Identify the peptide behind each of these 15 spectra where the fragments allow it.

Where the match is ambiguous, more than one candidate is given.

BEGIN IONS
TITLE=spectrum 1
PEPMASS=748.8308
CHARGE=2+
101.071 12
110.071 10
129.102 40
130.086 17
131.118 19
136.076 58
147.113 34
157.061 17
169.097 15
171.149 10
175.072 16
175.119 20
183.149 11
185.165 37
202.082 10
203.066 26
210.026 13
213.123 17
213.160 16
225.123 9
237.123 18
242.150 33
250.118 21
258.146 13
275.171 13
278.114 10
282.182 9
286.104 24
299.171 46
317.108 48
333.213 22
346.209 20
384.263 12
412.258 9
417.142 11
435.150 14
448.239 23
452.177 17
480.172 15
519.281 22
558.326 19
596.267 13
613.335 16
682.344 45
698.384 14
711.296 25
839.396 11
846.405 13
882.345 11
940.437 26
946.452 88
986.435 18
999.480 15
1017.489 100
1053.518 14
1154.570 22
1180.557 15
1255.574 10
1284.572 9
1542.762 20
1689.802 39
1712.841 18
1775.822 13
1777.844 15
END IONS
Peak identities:
| m/z | ion |
|---|---|
| 147.113 | y(1) |
| 333.213 | y(3) |
| 448.239 | y(4) |
| 519.281 | y(5) |
| 682.344 | y(6) |
| 946.452 | y(8) |
| 1017.489 | y(9) |
| 1180.557 | y(10) |
| 203.066 | b(2) |
| 317.108 | b(3) |
| 480.172 | b(4) |
| 129.102 | y(1)-H2O |
| 130.086 | y(1)-NH3 |
| 999.480 | y(9)-H2O |
| 175.072 | a(2) |
| 452.177 | a(4) |
| 136.076 | imm Y |
Ranked matches: {"[Formyl]-SSNYATYYADSVK": "tentative", "S[Formyl]SNYATYYADSVK": "speculative", "SS[Formyl]NYATYYADSVK": "speculative"}
The fragments leave the site open.
Protein's organism: Mus musculus

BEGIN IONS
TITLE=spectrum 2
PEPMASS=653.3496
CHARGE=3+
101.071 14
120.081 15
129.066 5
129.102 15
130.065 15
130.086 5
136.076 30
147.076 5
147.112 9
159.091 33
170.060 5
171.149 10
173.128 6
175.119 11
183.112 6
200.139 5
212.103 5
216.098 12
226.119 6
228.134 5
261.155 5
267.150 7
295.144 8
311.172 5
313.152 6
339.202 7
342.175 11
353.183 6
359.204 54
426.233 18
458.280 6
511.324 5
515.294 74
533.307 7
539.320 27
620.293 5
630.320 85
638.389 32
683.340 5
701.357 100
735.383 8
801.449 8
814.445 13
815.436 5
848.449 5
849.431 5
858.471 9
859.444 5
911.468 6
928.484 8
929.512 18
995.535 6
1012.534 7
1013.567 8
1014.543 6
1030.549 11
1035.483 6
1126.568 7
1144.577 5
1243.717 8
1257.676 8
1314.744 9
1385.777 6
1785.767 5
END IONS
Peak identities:
| m/z | ion |
|---|---|
| 175.119 | y(1) |
| 359.204 | y(3) |
| 458.280 | y(4) |
| 515.294 | y(5) |
| 630.320 | y(6) |
| 701.357 | y(7) |
| 814.445 | y(8) |
| 928.484 | y(9) |
| 313.152 | b(3) |
| 426.233 | b(4) |
| 539.320 | b(5) |
| 638.389 | b(6) |
| 801.449 | b(7) |
| 858.471 | b(8) |
| 929.512 | b(9) |
| 1030.549 | b(10) |
| 1257.676 | b(12) |
| 342.175 | y(3)-NH3 |
| 683.340 | y(7)-H2O |
| 911.468 | y(9)-NH3 |
| 295.144 | b(3)-H2O |
| 1012.534 | b(10)-H2O |
| 511.324 | a(5) |
| 129.066 | internal-GA |
| 200.139 | internal-NL-CO |
| 216.098 | internal-TN |
| 226.119 | internal-PQ |
| 228.134 | internal-NL |
| 339.202 | internal-PQL |
| 101.071 | imm Q |
| 136.076 | imm Y |
Ranked matches: {"SPQLLVYGATNLADGVPSR": "fair"}

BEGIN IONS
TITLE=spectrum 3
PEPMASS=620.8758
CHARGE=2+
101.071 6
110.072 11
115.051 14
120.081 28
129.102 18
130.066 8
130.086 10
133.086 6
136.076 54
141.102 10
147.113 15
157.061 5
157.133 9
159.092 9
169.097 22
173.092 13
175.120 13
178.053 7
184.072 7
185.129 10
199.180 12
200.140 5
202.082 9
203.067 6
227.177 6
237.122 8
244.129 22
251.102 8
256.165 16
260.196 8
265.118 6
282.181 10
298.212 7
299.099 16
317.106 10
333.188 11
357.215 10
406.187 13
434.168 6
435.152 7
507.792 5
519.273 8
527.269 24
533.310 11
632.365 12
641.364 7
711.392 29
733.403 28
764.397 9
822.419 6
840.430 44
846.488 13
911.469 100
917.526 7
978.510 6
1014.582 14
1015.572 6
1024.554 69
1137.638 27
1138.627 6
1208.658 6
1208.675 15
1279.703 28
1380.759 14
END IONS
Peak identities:
| m/z | ion |
|---|---|
| 175.120 | y(1) |
| 406.187 | y(3) |
| 519.273 | y(4) |
| 733.403 | y(6) |
| 846.488 | y(7) |
| 917.526 | y(8) |
| 1014.582 | y(9) |
| 507.792 | y(9)++ |
| 227.177 | b(2) |
| 199.180 | a(2) |
Ranked matches: {"LLPAITILGC[Propionamide]R": "tentative"}

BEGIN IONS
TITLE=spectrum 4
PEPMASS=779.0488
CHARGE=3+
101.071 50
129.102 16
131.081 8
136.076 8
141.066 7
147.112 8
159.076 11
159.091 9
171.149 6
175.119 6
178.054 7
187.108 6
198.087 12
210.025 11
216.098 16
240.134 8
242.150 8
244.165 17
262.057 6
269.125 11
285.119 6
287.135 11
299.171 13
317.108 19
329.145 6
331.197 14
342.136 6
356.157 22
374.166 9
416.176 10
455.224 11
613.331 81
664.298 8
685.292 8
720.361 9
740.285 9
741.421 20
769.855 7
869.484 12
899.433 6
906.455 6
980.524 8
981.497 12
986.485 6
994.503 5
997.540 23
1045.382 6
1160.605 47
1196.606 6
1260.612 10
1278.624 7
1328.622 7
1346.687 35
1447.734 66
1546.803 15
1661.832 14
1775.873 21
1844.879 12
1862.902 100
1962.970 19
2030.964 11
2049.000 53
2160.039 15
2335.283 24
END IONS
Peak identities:
| m/z | ion |
|---|---|
| 147.112 | y(1) |
| 244.165 | y(2) |
| 331.197 | y(3) |
| 613.331 | y(6) |
| 741.421 | y(7) |
| 869.484 | y(8) |
| 997.540 | y(9) |
| 1160.605 | y(10) |
| 1346.687 | y(11) |
| 1447.734 | y(12) |
| 1546.803 | y(13) |
| 1661.832 | y(14) |
| 1775.873 | y(15) |
| 1862.902 | y(16) |
| 981.497 | y(17)++ |
| 2049.000 | y(18) |
| 159.076 | b(2) |
| 287.135 | b(3) |
| 374.166 | b(4) |
| 129.102 | y(1)-H2O |
| 980.524 | y(9)-NH3 |
| 1844.879 | y(16)-H2O |
| 2160.039 | y(19)-NH3 |
| 141.066 | b(2)-H2O |
| 269.125 | b(3)-H2O |
| 356.157 | b(4)-H2O |
| 455.224 | b(5)-H2O |
| 131.081 | a(2) |
| 187.108 | internal-SV |
| 198.087 | internal-SQ-H2O |
| 216.098 | internal-SQ |
| 317.108 | internal-SND |
| 329.145 | internal-NDV |
| 416.176 | internal-VSND |
| 101.071 | imm Q |
| 136.076 | imm Y |
| 159.091 | imm W |
Ranked matches: {"ASQSVSNDVTWYQQKPGQSPK": "fair"}

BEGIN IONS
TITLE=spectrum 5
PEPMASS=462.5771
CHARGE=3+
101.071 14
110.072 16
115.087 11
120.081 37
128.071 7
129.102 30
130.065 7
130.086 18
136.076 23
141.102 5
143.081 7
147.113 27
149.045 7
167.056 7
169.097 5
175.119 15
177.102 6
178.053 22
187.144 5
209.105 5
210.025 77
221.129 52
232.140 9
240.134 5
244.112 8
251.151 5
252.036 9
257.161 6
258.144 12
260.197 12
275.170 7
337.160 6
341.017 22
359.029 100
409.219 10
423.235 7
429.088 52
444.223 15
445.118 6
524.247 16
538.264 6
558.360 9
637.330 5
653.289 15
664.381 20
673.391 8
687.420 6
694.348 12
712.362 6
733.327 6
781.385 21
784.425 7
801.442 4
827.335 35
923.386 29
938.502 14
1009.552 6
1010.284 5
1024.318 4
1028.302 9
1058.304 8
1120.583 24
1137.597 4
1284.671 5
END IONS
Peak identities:
| m/z | ion |
|---|---|
| 147.113 | y(1) |
| 275.170 | y(2) |
| 558.360 | y(5) |
| 673.391 | y(6) |
| 801.442 | y(7) |
| 938.502 | y(8) |
| 1009.552 | y(9) |
| 1137.597 | y(10) |
| 1284.671 | y(11) |
| 129.102 | y(1)-H2O |
| 130.086 | y(1)-NH3 |
| 257.161 | y(2)-H2O |
| 258.144 | y(2)-NH3 |
| 784.425 | y(7)-NH3 |
| 1120.583 | y(10)-NH3 |
| 221.129 | a(2) |
| 337.160 | internal-QAH |
| 101.071 | imm Q |
| 110.072 | imm H |
| 120.081 | imm F |
Ranked matches: {"TFQAHQN[Deamidated]GLLQK": "firm"}
Protein's organism: Mus musculus
Stretches of unproven order: G8-L10

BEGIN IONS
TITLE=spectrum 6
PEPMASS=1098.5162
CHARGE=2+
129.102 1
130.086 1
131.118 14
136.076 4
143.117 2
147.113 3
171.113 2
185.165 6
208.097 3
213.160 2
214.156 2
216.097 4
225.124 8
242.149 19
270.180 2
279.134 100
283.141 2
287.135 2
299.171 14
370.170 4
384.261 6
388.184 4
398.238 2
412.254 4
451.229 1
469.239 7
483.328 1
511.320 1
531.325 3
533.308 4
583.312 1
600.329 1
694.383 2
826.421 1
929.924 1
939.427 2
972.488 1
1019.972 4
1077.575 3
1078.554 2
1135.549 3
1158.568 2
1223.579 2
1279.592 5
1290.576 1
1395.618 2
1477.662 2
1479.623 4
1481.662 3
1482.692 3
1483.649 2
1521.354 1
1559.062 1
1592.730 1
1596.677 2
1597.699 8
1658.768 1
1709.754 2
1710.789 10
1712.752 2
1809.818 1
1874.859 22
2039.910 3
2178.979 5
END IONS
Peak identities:
| m/z | ion |
|---|---|
| 531.325 | y(4) |
| 694.383 | y(5) |
| 972.488 | y(7) |
| 1135.549 | y(8) |
| 1279.592 | y(10) |
| 1481.662 | y(12) |
| 1596.677 | y(13) |
| 1709.754 | y(14) |
| 216.097 | b(2) |
| 287.135 | b(3) |
| 388.184 | b(4) |
| 600.329 | b(6) |
| 370.170 | b(4)-H2O |
| 469.239 | b(5)-H2O |
| 583.312 | b(6)-NH3 |
| 136.076 | imm Y |
Ranked matches: {"NTATVLDSDGSYFMYSK[Formyl]LR": "speculative"}

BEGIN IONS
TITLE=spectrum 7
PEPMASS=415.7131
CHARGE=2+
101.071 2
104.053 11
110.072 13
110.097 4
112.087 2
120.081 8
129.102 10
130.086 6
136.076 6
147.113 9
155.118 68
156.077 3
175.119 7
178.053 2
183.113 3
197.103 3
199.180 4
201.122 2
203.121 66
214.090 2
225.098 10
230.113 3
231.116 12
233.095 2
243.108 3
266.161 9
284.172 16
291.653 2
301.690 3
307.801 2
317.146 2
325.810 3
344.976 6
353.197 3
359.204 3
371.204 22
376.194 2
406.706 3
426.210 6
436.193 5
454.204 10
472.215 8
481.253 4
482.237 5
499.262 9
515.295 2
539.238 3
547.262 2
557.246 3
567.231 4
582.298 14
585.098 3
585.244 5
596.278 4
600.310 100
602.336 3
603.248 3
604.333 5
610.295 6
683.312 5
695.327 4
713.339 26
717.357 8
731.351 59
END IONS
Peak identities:
| m/z | ion |
|---|---|
| 147.113 | y(1) |
| 284.172 | y(2) |
| 371.204 | y(3) |
| 499.262 | y(4) |
| 600.310 | y(5) |
| 731.351 | y(6) |
| 231.116 | b(2) |
| 129.102 | y(1)-H2O |
| 130.086 | y(1)-NH3 |
| 266.161 | y(2)-H2O |
| 353.197 | y(3)-H2O |
| 481.253 | y(4)-H2O |
| 482.237 | y(4)-NH3 |
| 582.298 | y(5)-H2O |
| 291.653 | y(5)-H2O++ |
| 713.339 | y(6)-H2O |
| 203.121 | a(2) |
| 406.706 | precursor-H2O++ |
| 197.103 | internal-SH-CO |
| 225.098 | internal-SH |
| 230.113 | internal-TQ |
| 233.095 | internal-MT |
| 317.146 | internal-TQS |
| 454.204 | internal-TQSH |
| 101.071 | imm Q |
| 104.053 | imm M |
| 110.072 | imm H |
Ranked matches: {"VMTQSHK": "firm"}
Stretches of unproven order: none

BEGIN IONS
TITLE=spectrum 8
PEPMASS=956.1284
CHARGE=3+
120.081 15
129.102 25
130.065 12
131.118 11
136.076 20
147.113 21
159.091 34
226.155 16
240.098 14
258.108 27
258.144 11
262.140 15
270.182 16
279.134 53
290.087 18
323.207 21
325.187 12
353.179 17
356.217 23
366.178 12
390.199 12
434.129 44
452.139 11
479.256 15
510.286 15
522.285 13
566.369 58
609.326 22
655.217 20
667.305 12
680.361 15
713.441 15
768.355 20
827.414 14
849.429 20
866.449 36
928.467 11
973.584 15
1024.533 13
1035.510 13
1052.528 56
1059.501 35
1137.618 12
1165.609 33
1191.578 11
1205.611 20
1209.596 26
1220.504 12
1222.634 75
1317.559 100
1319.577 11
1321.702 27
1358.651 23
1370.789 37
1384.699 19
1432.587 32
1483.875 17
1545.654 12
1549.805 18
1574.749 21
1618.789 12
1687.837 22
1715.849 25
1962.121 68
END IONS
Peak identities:
| m/z | ion |
|---|---|
| 147.113 | y(1) |
| 390.199 | y(3) |
| 667.305 | y(5) |
| 768.355 | y(6) |
| 1220.504 | y(10) |
| 1317.559 | y(11) |
| 1432.587 | y(12) |
| 866.449 | b(8) |
| 1052.528 | b(9) |
| 1165.609 | b(10) |
| 1222.634 | b(11) |
| 1321.702 | b(12) |
| 1549.805 | b(14) |
| 129.102 | y(1)-H2O |
| 258.144 | y(2)-H2O |
| 849.429 | b(8)-NH3 |
| 1035.510 | b(9)-NH3 |
| 1205.611 | b(11)-NH3 |
| 1024.533 | a(9) |
| 1137.618 | a(10) |
| 270.182 | internal-IGV |
| 136.076 | imm Y |
| 159.091 | imm W |
Ranked matches: {"QRPGQGLEWIGVIDPSDSYTNYNQ[Deamidated]K": "fair", "QRPGQGLEWIGVIDPSDSYTNYN[Deamidated]QK": "speculative"}
The fragments leave the site open.

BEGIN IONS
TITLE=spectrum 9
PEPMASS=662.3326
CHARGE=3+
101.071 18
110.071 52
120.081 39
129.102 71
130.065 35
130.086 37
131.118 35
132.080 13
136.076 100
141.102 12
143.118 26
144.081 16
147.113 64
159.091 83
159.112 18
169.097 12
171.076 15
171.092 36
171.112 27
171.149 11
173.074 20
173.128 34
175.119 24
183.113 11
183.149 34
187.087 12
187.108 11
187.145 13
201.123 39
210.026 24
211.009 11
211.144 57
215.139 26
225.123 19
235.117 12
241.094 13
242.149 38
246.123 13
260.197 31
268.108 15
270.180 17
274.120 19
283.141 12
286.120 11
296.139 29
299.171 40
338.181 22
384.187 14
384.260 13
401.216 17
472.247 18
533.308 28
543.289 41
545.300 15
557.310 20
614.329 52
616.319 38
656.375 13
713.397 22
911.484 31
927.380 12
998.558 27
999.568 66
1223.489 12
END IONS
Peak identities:
| m/z | ion |
|---|---|
| 175.119 | y(1) |
| 401.216 | y(3) |
| 472.247 | y(4) |
| 543.289 | y(5) |
| 614.329 | y(6) |
| 713.397 | y(7) |
| 911.484 | y(9) |
| 384.187 | y(3)-NH3 |
| 225.123 | b(2)-H2O |
| 215.139 | a(2) |
Ranked matches: {"ELSLLC[Carbamidomethyl]PGDSPTVAAAPER selected as M+2": "good"}
Protein's organism: Mus musculus
Stretches of unproven order: E1-S10, P11-T12, P17-E18

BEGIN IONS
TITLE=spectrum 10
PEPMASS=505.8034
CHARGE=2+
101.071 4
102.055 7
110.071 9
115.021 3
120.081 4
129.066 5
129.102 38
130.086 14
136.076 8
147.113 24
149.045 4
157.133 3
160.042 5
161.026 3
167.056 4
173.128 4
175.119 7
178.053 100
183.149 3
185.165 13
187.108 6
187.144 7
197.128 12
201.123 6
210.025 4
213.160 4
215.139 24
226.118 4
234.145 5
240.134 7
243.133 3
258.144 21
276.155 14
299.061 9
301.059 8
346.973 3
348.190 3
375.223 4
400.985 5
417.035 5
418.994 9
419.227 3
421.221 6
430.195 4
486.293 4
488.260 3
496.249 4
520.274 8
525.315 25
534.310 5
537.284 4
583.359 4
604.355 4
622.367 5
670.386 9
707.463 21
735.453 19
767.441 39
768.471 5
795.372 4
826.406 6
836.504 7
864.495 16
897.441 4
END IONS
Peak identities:
| m/z | ion |
|---|---|
| 147.113 | y(1) |
| 276.155 | y(2) |
| 486.293 | y(4) |
| 525.315 | b(5) |
| 622.367 | b(6) |
| 735.453 | b(7) |
| 864.495 | b(8) |
| 129.102 | y(1)-H2O |
| 130.086 | y(1)-NH3 |
| 258.144 | y(2)-H2O |
| 604.355 | b(6)-H2O |
| 836.504 | a(8) |
| 102.055 | imm E |
Ranked matches: {"RALPSPIEK": "firm"}
Stretches of unproven order: R1-S5

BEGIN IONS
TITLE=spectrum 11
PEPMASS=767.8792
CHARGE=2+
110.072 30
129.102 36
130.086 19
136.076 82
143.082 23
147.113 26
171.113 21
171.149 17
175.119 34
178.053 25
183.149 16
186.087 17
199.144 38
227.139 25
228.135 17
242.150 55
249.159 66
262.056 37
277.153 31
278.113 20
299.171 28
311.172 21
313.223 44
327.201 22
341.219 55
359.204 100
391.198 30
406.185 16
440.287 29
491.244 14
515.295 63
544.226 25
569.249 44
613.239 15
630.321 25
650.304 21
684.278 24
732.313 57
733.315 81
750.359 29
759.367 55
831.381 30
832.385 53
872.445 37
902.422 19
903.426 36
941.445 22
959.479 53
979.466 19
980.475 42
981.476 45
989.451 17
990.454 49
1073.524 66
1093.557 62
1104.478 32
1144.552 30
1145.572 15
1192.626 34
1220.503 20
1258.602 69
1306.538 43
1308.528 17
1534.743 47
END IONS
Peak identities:
| m/z | ion |
|---|---|
| 175.119 | y(1) |
| 359.204 | y(3) |
| 515.295 | y(5) |
| 630.321 | y(6) |
| 759.367 | y(7) |
| 872.445 | y(8) |
| 959.479 | y(9) |
| 1073.524 | y(10) |
| 1144.552 | y(11) |
| 1258.602 | y(12) |
| 277.153 | b(2) |
| 391.198 | b(3) |
| 249.159 | a(2) |
| 1534.743 | precursor |
| 136.076 | imm Y |
Ranked matches: {"IYNANSLEDGVPSR": "firm"}
Protein's organism: Mus musculus
Stretches of unproven order: I1-Y2, G10-V11, P12-S13

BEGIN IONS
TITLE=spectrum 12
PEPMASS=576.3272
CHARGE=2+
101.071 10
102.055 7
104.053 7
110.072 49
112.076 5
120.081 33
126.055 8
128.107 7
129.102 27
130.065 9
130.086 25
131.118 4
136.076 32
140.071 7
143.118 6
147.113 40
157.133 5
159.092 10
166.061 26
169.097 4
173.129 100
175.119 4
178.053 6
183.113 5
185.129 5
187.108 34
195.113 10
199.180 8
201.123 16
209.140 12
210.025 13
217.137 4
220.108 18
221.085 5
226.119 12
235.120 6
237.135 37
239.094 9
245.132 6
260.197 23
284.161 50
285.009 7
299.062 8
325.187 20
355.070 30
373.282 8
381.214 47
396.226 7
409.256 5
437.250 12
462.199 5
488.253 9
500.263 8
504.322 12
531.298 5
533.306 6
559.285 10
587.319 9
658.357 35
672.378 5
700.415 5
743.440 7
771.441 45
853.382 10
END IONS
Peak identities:
| m/z | ion |
|---|---|
| 187.108 | y(2) |
| 284.161 | y(3) |
| 381.214 | y(4) |
| 169.097 | b(2) |
| 396.226 | b(4) |
| 559.285 | b(5) |
| 658.357 | b(6) |
| 771.441 | b(7) |
| 325.187 | internal-PQV |
| 488.253 | internal-PQVY |
| 587.319 | internal-PQVYV |
| 101.071 | imm Q |
| 136.076 | imm Y |
Ranked matches: {"APQVYVLPPPA": "firm"}
Stretches of unproven order: A1-P2, Q3-V4, P10-A11

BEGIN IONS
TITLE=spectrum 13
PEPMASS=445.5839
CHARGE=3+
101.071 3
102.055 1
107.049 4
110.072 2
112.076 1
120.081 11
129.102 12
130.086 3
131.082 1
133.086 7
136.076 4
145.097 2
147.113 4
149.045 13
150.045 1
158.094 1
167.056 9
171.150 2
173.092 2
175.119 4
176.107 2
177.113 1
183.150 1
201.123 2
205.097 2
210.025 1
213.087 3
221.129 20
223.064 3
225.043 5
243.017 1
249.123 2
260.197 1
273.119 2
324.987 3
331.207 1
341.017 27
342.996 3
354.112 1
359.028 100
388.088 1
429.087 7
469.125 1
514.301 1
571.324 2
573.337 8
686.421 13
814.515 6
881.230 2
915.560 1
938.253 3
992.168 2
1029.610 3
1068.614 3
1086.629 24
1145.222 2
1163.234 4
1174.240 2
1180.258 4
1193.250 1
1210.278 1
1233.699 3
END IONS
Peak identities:
| m/z | ion |
|---|---|
| 175.119 | y(1) |
| 331.207 | y(2) |
| 573.337 | y(4) |
| 686.421 | y(5) |
| 814.515 | y(6) |
| 915.560 | y(7) |
| 1029.610 | y(9) |
| 1086.629 | y(10) |
| 1233.699 | y(11) |
| 249.123 | b(2) |
| 158.094 | y(1)-NH3 |
| 1068.614 | y(10)-H2O |
| 221.129 | a(2) |
| 273.119 | internal-GGGT |
| 102.055 | imm E |
| 120.081 | imm F |
Ranked matches: {"TFGGGTKLEIK[Formyl]R": "tentative", "TFGGGTKLELK[Formyl]R": "tentative"}
The sequence fits with Ile and with Leu.

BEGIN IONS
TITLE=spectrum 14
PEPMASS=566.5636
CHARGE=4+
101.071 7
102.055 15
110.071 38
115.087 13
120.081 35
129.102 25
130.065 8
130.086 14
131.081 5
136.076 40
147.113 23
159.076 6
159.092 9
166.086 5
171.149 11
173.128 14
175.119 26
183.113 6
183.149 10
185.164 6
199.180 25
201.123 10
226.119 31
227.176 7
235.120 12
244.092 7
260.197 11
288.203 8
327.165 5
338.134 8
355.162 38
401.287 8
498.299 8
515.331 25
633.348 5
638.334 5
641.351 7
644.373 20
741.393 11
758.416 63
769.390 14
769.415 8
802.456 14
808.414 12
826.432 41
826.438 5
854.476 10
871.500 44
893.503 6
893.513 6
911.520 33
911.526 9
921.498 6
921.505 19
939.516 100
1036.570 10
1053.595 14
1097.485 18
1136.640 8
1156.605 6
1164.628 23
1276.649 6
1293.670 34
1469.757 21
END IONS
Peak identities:
| m/z | ion |
|---|---|
| 175.119 | y(1) |
| 288.203 | y(2) |
| 401.287 | y(3) |
| 515.331 | y(4) |
| 644.373 | y(5) |
| 758.416 | y(6) |
| 871.500 | y(7) |
| 235.120 | b(2) |
| 641.351 | b(5) |
| 769.415 | b(6) |
| 826.432 | b(7) |
| 939.516 | b(8) |
| 1036.570 | b(9) |
| 1164.628 | b(10) |
| 1293.670 | b(11) |
| 498.299 | y(4)-NH3 |
| 741.393 | y(6)-NH3 |
| 854.476 | y(7)-NH3 |
| 808.414 | b(7)-H2O |
| 921.505 | b(8)-H2O |
| 1276.649 | b(11)-NH3 |
| 638.334 | b(11)-H2O++ |
| 911.520 | a(8) |
| 1136.640 | a(10) |
| 199.180 | internal-LL-CO |
| 226.119 | internal-PQ |
| 227.176 | internal-LL |
| 244.092 | internal-NE |
| 355.162 | internal-PQE |
| 101.071 | imm Q |
| 102.055 | imm E |
| 110.071 | imm H |
Ranked matches: {"HPIK[Formyl]HQGLPQEVLNENLLR": "good"}
Protein's organism: Bos taurus
Stretches of unproven order: H1-P2, I3-H5

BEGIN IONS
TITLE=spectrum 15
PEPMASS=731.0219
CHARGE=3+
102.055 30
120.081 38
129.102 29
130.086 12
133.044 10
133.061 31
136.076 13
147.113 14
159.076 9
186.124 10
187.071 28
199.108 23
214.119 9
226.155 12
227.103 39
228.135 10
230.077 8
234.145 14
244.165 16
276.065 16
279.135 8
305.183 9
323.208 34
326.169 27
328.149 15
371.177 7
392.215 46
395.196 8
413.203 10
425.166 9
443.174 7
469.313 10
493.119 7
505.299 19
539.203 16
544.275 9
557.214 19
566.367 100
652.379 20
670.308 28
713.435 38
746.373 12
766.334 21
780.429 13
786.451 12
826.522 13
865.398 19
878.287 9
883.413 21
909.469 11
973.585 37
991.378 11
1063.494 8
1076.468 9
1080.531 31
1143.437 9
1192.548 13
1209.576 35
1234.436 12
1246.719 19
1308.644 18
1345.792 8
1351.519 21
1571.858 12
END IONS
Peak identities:
| m/z | ion |
|---|---|
| 147.113 | y(1) |
| 234.145 | y(2) |
| 305.183 | y(3) |
| 392.215 | y(4) |
| 505.299 | y(5) |
| 780.429 | y(7) |
| 909.469 | y(8) |
| 1080.531 | y(10) |
| 1209.576 | y(11) |
| 1308.644 | y(12) |
| 199.108 | b(2) |
| 328.149 | b(3) |
| 443.174 | b(4) |
| 557.214 | b(5) |
| 670.308 | b(6) |
| 883.413 | b(8) |
| 129.102 | y(1)-H2O |
| 130.086 | y(1)-NH3 |
| 1063.494 | y(10)-NH3 |
| 1192.548 | y(11)-NH3 |
| 425.166 | b(4)-H2O |
| 539.203 | b(5)-H2O |
| 766.334 | b(7)-H2O |
| 865.398 | b(8)-H2O |
| 159.076 | internal-SA |
| 186.124 | internal-NV-CO |
| 187.071 | internal-GE |
| 214.119 | internal-NV |
| 228.135 | internal-NI |
| 230.077 | internal-DN |
| 102.055 | imm E |
| 120.081 | imm F |
Ranked matches: {"[Formyl]-LGEDNINVVEGNEQFISASK": "fair"}

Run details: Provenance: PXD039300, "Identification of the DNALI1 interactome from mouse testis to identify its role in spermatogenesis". The origin of the sample is Mus musculus. The digestion used trypsin. Processing: isotope clusters collapsed and converted to charge 1; other peaks left as measured.